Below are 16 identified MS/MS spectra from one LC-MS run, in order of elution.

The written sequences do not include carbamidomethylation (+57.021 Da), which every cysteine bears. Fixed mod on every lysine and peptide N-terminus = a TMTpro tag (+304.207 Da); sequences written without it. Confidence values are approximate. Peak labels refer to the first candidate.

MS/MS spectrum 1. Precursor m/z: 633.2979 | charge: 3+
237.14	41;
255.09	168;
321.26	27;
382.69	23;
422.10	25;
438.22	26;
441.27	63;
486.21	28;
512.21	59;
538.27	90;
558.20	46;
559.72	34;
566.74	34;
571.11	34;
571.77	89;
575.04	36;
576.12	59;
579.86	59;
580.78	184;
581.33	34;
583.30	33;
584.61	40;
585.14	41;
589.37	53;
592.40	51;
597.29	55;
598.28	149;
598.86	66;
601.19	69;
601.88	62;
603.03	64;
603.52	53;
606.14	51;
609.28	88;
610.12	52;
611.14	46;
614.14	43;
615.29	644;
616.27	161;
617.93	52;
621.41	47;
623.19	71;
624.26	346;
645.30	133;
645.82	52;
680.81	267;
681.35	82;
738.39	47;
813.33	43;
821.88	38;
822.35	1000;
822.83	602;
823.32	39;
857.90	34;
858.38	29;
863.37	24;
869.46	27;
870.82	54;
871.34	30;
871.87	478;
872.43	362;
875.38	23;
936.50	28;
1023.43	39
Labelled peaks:
255.09: y2 +VH
441.27: y4 +AD
538.27: y5 +P
609.28: y6 +A
738.39: y7 +E
875.38: y8 +H
438.22: y8^2
936.50: b7
1023.43: b8 +S
580.78: b9^2 +H
645.30: b10^2 +E
680.81: b11^2 +A
822.35: b14^2 +PAD
871.87: b15^2 +V
571.77: b9-H2O^2
Top hit: GAGNCATSHEAPADVH
Estimated confidence: 99%
Mods: only the fixed ones | Calculated monoisotopic mass: 1896.8709 Da | Precursor neutral mass: 1896.872 Da

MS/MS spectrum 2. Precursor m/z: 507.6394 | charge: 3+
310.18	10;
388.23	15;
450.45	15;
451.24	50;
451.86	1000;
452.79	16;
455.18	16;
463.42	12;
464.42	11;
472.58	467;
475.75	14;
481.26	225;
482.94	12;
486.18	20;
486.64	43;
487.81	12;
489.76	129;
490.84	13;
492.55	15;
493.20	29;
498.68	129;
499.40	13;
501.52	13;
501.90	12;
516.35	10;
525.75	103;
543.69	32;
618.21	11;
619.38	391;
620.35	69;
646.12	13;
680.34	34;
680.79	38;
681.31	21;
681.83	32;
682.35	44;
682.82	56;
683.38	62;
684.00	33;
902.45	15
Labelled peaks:
451.24: y1 +K
619.38: y3 +PA
451.86: b6^2
620.35: y3 iso1
Top hit: RAPSADPAK
Estimated confidence: 85%
Mods: only the fixed ones | Calculated monoisotopic mass: 1519.8968 Da | Precursor neutral mass: 1519.896 Da

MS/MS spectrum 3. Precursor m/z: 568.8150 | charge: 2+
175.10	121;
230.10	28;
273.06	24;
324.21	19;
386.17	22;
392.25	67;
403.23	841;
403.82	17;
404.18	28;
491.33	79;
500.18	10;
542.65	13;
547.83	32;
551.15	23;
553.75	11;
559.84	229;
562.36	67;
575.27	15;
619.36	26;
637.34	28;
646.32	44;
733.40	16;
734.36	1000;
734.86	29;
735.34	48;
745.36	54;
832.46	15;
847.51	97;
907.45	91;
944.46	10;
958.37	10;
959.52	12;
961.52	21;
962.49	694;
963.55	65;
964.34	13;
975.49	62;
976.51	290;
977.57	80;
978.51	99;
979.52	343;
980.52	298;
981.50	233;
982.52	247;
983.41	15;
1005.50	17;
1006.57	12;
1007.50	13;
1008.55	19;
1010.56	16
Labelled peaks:
175.10: y1 +R
403.23: y3 +LD
646.32: y6 +AGD
745.36: y7 +V
392.25: b1 +S
491.33: b2 +V
562.36: b3 +A
619.36: b4 +G
734.36: b5 +D
847.51: b6 +L
962.49: b7 +D
273.06: y2-NH3
386.17: y3-NH3
944.46: b7-H2O
559.84: p-H2O^2
963.55: b7 iso1
Top hit: SVAGDLDR
Estimated confidence: 99%
Mods: only the fixed ones | Calculated monoisotopic mass: 1135.6158 Da | Precursor neutral mass: 1135.615 Da

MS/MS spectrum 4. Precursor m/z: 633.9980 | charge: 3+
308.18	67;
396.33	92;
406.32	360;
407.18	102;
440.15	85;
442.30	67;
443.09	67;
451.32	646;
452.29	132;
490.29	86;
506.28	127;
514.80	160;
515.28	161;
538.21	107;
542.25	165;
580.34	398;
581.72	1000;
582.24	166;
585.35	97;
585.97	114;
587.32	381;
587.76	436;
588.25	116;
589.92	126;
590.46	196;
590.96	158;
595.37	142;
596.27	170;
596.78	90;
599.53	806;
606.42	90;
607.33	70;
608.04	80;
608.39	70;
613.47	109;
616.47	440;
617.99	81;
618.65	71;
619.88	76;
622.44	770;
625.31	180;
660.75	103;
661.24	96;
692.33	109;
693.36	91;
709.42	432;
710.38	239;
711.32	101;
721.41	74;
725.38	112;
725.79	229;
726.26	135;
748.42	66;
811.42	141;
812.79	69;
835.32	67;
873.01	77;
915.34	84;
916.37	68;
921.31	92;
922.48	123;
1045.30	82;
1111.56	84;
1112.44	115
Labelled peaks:
451.32: y1 +K
580.34: y2 +E
709.42: y3 +E
538.21: y6^2 +DSY
406.32: b1 +T
514.80: b7^2
596.27: b8^2 +Y
660.75: b9^2 +E
725.38: b10^2 +E
692.33: y3-NH3
587.32: b8-H2O^2
407.18: b1 iso1
452.29: y1 iso1
710.38: y3 iso1
Top hit: TPPPEDSYEEK
Estimated confidence: 90%
Mods: only the fixed ones | Calculated monoisotopic mass: 1898.9759 Da | Precursor neutral mass: 1898.972 Da

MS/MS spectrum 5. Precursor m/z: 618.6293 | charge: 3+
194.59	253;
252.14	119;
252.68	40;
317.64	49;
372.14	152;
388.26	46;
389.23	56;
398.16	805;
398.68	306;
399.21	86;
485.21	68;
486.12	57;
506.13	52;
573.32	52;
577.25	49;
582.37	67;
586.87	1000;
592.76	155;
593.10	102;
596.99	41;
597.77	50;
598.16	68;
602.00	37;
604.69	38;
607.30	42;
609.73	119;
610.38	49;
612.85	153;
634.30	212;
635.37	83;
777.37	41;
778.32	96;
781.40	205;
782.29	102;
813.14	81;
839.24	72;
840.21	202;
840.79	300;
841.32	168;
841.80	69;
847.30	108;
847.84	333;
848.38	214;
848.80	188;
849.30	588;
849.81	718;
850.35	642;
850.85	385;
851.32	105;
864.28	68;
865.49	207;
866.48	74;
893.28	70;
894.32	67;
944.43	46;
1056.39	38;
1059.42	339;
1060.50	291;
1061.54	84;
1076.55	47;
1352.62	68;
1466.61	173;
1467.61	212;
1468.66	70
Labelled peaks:
388.26: y3 +GRR
194.59: y3^2
252.14: y4^2 +D
398.16: y6^2 +YE
506.13: b3 +SGG
577.25: b4 +A
634.30: b5 +G
781.40: b6 +F
944.43: b7 +Y
1059.42: b8 +D
1466.61: b11 +YED
840.79: b13^2 +GR
485.21: y4-H2O
777.37: y6-H2O
778.32: y6-NH3
893.28: y7-NH3
1056.39: y8-NH3
612.85: p-H2O^3
635.37: b5 iso1
782.29: b6 iso1
1060.50: b8 iso1
Top hit: SGGAGFYDYEDGRR
Estimated confidence: 99%
Mods: only the fixed ones | Calculated monoisotopic mass: 1852.8665 Da | Precursor neutral mass: 1852.866 Da

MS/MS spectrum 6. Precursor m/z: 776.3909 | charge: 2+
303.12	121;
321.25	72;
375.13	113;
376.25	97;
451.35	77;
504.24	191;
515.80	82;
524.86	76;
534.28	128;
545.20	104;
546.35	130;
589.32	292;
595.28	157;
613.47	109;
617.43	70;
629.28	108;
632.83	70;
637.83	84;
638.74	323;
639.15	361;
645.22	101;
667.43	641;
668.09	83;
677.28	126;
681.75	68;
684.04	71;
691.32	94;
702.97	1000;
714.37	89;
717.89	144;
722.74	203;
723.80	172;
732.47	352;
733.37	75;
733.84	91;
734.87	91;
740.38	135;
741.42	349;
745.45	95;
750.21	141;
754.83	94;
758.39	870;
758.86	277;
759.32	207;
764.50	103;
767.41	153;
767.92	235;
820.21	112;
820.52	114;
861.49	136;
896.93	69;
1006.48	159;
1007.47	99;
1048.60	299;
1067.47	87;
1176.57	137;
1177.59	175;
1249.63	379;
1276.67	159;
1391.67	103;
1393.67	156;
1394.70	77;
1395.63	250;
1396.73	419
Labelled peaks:
303.12: y3 +GAR
691.32: y6 +LCD
820.52: y7 +E
1006.48: y9 +AD
1176.57: y11 +GI
546.35: b3 +AGI
617.43: b4 +A
732.47: b5 +D
861.49: b6 +E
1249.63: b9 +LCD
714.37: b5-H2O
767.41: p-H2O^2
733.37: b5 iso1
1007.47: y9 iso1
Top hit: AGIADELCDGAR
Estimated confidence: 90%
Mods: only the fixed ones | Calculated monoisotopic mass: 1550.7683 Da | Precursor neutral mass: 1550.767 Da

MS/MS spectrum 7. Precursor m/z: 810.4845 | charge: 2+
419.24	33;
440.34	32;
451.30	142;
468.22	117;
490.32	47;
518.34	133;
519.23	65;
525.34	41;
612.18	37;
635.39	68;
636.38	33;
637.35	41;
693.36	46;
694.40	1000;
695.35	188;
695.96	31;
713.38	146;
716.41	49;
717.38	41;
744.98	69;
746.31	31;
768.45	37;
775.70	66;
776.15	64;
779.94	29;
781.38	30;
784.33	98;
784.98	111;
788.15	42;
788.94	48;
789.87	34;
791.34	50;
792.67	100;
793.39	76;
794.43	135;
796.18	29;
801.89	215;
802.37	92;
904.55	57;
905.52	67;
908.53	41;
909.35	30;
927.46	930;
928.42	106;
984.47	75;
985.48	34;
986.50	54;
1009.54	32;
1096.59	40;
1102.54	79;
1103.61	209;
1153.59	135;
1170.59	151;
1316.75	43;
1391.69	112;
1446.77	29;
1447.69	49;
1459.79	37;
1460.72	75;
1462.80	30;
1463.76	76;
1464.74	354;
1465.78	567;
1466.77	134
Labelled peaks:
451.30: y1 +K
635.39: y3 +AL
904.55: y6 +PGD
1102.54: y8 +PT
419.24: b2 +GG
518.34: b3 +V
716.41: b5 +PT
490.32: a3
802.37: p-NH3^2
636.38: y3 iso1
Top hit: GGVPTPGDALK
Estimated confidence: 90%
Mods: only the fixed ones | Calculated monoisotopic mass: 1618.9540 Da | Precursor neutral mass: 1618.954 Da

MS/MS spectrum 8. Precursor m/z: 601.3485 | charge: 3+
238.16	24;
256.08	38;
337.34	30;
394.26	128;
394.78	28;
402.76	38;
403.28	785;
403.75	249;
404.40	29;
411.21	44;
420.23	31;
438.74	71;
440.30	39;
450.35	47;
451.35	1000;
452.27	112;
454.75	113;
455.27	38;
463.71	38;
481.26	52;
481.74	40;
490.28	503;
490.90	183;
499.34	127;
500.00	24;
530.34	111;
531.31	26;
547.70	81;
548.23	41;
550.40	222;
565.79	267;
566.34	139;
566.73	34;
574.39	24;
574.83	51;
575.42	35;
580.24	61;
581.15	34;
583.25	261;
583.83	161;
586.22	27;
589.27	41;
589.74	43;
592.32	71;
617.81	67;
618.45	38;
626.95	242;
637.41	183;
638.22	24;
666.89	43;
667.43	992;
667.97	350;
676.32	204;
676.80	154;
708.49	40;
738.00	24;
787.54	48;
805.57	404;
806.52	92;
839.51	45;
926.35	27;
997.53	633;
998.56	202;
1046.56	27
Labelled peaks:
451.35: y1 +K
550.40: y2 +V
637.41: y3 +S
708.49: y4 +A
805.57: y5 +P
403.28: y5^2
438.74: y6^2 +A
839.51: b5
997.53: b7 +SA
499.34: b7^2
583.25: b9^2 +PA
626.95: b10^2 +S
676.32: b11^2 +V
787.54: y5-H2O
454.75: b6-H2O^2
490.28: b7-H2O^2
667.43: b11-H2O^2
452.27: y1 iso1
638.22: y3 iso1
806.52: y5 iso1
998.56: b7 iso1
Top hit: VSNSFSAPASVK
Estimated confidence: 99%
Mods: only the fixed ones | Calculated monoisotopic mass: 1801.0231 Da | Precursor neutral mass: 1801.024 Da

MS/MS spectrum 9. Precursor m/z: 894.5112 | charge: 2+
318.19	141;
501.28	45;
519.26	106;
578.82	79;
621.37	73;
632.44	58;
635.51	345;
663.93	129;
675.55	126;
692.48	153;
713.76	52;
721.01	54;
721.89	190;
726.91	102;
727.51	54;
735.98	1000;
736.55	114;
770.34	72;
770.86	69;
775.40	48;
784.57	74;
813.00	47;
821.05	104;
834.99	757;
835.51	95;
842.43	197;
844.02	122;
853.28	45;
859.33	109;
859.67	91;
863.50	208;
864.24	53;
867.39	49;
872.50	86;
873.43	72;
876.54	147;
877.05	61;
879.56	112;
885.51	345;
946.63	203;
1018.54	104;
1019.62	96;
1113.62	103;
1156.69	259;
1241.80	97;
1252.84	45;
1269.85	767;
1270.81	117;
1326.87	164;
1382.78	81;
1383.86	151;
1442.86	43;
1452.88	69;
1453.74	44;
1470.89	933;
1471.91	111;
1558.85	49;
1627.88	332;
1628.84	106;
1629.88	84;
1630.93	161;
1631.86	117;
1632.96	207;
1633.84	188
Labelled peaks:
318.19: y3 +PTT
519.26: y6 +GGS
632.44: y7 +I
842.43: y9 +PL
1113.62: y12 +PSS
1382.78: y14 +LR
675.55: b3 +TLR
859.67: b5 +PS
946.63: b6 +S
1156.69: b8 +PL
578.82: b8^2
1326.87: b10 +IG
663.93: b10^2
1383.86: b11 +G
1470.89: b12 +S
735.98: b12^2
784.57: b13^2 +P
834.99: b14^2 +T
727.51: y8-H2O
1252.84: b9-NH3
1452.88: b12-H2O
1241.80: a9
1442.86: a12
635.51: y13^2 or b9^2
1269.85: b9 or y13
885.51: p-H2O^2
1453.74: b12-H2O iso1
1471.91: b12 iso1
Top hit: TLRPSSPLIGGSPTT
Estimated confidence: 98%
Mods: only the fixed ones | Calculated monoisotopic mass: 1787.0114 Da | Precursor neutral mass: 1787.008 Da

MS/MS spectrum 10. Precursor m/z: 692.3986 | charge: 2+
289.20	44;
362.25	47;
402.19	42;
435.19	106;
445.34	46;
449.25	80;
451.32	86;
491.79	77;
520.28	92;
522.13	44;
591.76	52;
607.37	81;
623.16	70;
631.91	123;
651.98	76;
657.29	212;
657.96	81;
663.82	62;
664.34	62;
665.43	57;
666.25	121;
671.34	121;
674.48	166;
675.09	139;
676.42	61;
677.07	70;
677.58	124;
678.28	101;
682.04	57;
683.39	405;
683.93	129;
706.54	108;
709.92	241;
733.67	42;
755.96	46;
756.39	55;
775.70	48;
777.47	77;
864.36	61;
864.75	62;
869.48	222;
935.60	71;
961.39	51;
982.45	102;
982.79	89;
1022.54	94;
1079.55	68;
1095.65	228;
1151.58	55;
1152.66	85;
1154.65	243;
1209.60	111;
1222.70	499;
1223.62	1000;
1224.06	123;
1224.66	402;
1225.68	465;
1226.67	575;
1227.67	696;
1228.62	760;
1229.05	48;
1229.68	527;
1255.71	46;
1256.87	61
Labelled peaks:
289.20: y3 +GGR
402.19: y4 +L
678.28: y6 +YL
777.47: y7 +V
864.36: y8 +S
935.60: y9 +A
1022.54: y10 +S
362.25: b1 +G
449.25: b2 +S
520.28: b3 +A
607.37: b4 +S
706.54: b5 +V
869.48: b6 +Y
982.45: b7 +L
1095.65: b8 +L
1152.66: b9 +G
1209.60: b10 +G
683.39: p-H2O^2
Top hit: GSASVYLLGGR
Estimated confidence: 99%
Mods: only the fixed ones | Calculated monoisotopic mass: 1382.7843 Da | Precursor neutral mass: 1382.783 Da

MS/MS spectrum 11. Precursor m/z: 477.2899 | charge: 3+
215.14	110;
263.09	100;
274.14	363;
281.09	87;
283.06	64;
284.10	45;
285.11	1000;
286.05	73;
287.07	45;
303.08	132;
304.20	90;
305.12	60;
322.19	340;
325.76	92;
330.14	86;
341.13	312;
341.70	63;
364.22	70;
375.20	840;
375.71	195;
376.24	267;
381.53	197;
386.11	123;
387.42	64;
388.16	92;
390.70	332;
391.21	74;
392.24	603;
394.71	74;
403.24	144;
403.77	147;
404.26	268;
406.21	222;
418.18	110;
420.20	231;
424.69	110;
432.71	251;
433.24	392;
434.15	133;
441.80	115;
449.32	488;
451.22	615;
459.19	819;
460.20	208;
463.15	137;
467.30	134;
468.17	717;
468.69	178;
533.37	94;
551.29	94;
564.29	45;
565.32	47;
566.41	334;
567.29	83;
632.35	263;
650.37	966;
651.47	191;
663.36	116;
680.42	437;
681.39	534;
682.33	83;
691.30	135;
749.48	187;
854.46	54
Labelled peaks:
451.22: y1 +K
566.41: y2 +D
681.39: y3 +D
341.13: y3^2
390.70: y4^2 +V
404.26: b1 +V
551.29: b2 +F
650.37: b3 +V
749.48: b4 +V
375.20: b4^2
432.71: b5^2 +D
663.36: y3-H2O
533.37: b2-H2O
632.35: b3-H2O
567.29: y2 iso1
651.47: b3 iso1
682.33: y3 iso1
Top hit: VFVVDDK
Estimated confidence: 99%
Mods: only the fixed ones | Calculated monoisotopic mass: 1428.8474 Da | Precursor neutral mass: 1428.848 Da

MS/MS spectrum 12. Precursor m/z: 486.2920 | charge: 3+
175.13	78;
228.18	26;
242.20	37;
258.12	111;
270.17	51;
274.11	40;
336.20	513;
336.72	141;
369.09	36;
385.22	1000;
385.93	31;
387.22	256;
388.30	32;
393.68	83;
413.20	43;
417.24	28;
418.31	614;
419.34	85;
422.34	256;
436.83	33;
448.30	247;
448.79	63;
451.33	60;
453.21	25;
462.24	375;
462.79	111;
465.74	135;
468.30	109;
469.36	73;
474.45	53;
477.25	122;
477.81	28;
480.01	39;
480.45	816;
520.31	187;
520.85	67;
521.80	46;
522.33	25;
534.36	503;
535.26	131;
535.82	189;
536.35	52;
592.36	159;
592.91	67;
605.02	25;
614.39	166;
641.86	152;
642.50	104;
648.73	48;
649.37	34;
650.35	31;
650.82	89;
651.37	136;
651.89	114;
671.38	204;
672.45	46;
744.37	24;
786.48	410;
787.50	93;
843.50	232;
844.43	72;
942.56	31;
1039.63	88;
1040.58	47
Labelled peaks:
175.13: y1 +R
274.11: y2 +V
387.22: y3 +L
534.36: y4 +F
336.20: y5^2 +H
843.50: y7 +GD
422.34: y7^2
942.56: y8 +V
1039.63: y9 +P
520.31: y9^2
418.31: b1 +L
614.39: b3 +PV
462.24: b6^2 +GDH
535.82: b7^2 +F
592.36: b8^2 +L
641.86: b9^2 +V
413.20: y7-H2O^2
393.68: y6^2 or b5^2
671.38: y5 or b4
786.48: y6 or b5
480.45: p-H2O^3
388.30: y3 iso1
419.34: b1 iso1
535.26: y4 iso1
844.43: y7 iso1
1040.58: y9 iso1
Top hit: LPVGDHFLVR
Estimated confidence: 99%
Mods: only the fixed ones | Calculated monoisotopic mass: 1455.8523 Da | Precursor neutral mass: 1455.854 Da

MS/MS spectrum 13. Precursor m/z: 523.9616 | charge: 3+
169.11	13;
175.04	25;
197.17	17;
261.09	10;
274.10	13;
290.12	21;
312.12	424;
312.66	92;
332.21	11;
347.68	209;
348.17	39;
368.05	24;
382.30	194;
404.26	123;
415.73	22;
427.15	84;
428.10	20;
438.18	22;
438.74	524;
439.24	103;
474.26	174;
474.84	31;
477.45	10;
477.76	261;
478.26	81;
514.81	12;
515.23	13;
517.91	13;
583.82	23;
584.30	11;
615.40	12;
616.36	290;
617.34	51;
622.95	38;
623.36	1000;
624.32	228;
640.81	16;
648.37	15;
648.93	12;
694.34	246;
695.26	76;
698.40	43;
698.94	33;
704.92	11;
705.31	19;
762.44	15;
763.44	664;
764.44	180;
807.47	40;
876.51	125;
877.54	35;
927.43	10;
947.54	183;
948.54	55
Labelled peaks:
175.04: y1 +R
290.12: y2 +D
427.15: y3 +H
623.36: y5 +PV
312.12: y5^2
694.34: y6 +A
347.68: y6^2
807.47: y7 +L
477.76: y8^2 +F
583.82: y10^2 +PD
616.36: b3 +VPD
763.44: b4 +F
382.30: b4^2
876.51: b5 +L
438.74: b5^2
947.54: b6 +A
474.26: b6^2
698.40: b10^2
404.26: b1 or y7^2
428.10: y3 iso1
617.34: b3 iso1
624.32: y5 iso1
695.26: y6 iso1
764.44: b4 iso1
877.54: b5 iso1
948.54: b6 iso1
Top hit: VPDFLAPVHDR
Estimated confidence: 99%
Mods: only the fixed ones | Calculated monoisotopic mass: 1568.8636 Da | Precursor neutral mass: 1568.863 Da

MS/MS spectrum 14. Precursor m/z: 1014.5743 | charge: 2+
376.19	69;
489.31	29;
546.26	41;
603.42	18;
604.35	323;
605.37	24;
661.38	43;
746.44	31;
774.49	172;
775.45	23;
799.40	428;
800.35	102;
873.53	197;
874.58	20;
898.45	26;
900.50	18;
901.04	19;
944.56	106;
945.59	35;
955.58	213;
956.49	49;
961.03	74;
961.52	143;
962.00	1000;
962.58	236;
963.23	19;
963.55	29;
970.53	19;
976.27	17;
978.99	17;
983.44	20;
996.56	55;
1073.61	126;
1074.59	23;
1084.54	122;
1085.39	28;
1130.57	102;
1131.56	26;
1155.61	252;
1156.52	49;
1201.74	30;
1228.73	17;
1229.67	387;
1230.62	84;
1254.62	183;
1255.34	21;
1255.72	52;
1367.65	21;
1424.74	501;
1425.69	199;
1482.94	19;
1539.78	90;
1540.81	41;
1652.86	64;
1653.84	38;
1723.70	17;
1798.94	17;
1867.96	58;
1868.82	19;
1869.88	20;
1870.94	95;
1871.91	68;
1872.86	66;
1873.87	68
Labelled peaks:
546.26: y5
799.40: y8 +PGV
898.45: y9 +V
955.58: y10 +G
1084.54: y11 +E
1155.61: y12 +A
1254.62: y13 +V
1367.65: y14 +I
1424.74: y15 +G
1539.78: y16 +D
1652.86: y17 +L
376.19: b1 +A
489.31: b2 +L
604.35: b3 +D
661.38: b4 +G
774.49: b5 +I
873.53: b6 +V
944.56: b7 +A
1073.61: b8 +E
1130.57: b9 +G
1229.67: b10 +V
746.44: a5
1201.74: a10
605.37: b3 iso1
775.45: b5 iso1
800.35: y8 iso1
874.58: b6 iso1
945.59: b7 iso1
956.49: y10 iso1
1074.59: b8 iso1
1085.39: y11 iso1
1131.56: b9 iso1
1156.52: y12 iso1
1230.62: b10 iso1
1425.69: y15 iso1
1540.81: y16 iso1
1653.84: y17 iso1
Top hit: ALDGIVAEGVPGVTAQAR
Estimated confidence: 99%
Mods: only the fixed ones | Calculated monoisotopic mass: 2027.1336 Da | Precursor neutral mass: 2027.134 Da

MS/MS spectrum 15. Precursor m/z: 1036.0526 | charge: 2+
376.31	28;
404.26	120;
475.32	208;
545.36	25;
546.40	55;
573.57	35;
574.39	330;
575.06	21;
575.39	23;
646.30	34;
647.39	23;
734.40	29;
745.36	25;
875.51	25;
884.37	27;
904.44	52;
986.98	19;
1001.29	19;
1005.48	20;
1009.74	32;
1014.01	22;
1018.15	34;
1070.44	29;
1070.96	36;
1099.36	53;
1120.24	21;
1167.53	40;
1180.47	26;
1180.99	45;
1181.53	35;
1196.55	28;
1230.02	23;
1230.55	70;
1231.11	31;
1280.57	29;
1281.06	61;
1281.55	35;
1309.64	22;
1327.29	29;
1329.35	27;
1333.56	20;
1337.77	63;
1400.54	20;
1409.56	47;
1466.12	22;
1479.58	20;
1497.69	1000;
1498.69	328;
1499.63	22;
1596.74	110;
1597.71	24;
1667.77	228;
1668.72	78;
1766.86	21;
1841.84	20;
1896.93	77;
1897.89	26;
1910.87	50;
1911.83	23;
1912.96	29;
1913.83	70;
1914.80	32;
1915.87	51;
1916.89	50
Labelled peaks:
734.40: y6
904.44: y8 +GI
1196.55: y10 +YE
1497.69: y13 +PGF
1596.74: y14 +V
1667.77: y15 +A
404.26: b1 +V
475.32: b2 +A
574.39: b3 +V
875.51: b6 +PGF
1167.53: b8 +YE
1337.77: b10 +GI
1896.93: b15
1479.58: y13-H2O
376.31: a1
546.40: a3
1498.69: y13 iso1
1597.71: y14 iso1
1668.72: y15 iso1
1897.89: b15 iso1
Top hit: VAVPGFYEGITELTDR
Estimated confidence: 99%
Mods: only the fixed ones | Calculated monoisotopic mass: 2070.0958 Da | Precursor neutral mass: 2070.091 Da

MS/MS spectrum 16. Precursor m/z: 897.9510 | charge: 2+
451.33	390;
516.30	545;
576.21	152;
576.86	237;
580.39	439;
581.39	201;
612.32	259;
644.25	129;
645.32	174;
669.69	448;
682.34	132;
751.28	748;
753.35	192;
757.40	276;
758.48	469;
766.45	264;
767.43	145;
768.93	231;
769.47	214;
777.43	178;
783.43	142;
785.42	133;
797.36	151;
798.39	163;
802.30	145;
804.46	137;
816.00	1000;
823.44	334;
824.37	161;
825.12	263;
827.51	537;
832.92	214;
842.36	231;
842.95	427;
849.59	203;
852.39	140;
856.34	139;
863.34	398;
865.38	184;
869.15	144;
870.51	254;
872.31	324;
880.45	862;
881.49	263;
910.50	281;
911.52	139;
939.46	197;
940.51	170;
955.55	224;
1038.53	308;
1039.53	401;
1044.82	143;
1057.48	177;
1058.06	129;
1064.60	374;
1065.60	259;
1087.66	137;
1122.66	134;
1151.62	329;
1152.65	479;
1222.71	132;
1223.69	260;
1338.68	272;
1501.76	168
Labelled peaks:
644.25: y5
757.40: y6 +I
856.34: y7 +V
753.35: b4
939.46: b5 +W
1038.53: b6 +V
1151.62: b7 +I
1222.71: b8 +A
Top hit: EFATWVIADYEF
Estimated confidence: 90%
Mods: only the fixed ones | Calculated monoisotopic mass: 1793.8837 Da | Precursor neutral mass: 1793.887 Da

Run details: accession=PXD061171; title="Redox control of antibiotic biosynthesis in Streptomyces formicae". Taxonomy: Streptomyces formicae. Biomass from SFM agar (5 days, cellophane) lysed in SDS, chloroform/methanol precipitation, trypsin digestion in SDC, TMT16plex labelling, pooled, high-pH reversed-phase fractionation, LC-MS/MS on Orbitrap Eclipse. Sample details: material: whole-cell biomass; medium: SFM agar; time: 5 days growth. Digestion protease: trypsin. Instrument: Orbitrap Eclipse (fragmentation by CID). Fragment tolerance: 0.5 m/z.